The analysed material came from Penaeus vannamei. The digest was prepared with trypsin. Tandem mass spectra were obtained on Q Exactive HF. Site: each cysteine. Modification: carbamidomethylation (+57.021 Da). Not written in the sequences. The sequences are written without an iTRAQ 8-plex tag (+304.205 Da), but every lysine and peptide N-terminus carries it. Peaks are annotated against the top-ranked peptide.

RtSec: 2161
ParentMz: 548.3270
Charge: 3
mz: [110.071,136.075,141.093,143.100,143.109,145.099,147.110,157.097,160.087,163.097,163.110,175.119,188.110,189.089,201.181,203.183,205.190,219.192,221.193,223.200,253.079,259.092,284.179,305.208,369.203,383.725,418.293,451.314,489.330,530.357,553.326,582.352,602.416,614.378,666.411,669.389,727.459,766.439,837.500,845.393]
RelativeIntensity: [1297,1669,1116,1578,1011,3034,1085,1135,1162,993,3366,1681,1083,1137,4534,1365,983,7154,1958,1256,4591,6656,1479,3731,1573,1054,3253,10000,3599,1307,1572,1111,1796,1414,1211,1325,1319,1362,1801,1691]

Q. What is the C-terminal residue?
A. K, that is, lysine.

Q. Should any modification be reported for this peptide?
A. None.

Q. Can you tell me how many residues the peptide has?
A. 10 residues.

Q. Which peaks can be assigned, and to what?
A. 305.208 -> intact tag, 383.725 -> y4++, 418.293 -> b1+, 451.314 -> y1+, 489.330 -> b2+, 582.352 -> y2+, 602.416 -> b3+, 669.389 -> y3+, 766.439 -> y4+

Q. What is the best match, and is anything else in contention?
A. LAITSSPSMK
Confidence in the match: almost certain, 99%
Close rivals: none

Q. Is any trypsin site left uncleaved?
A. None present.

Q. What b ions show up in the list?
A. b1, b2 and b3.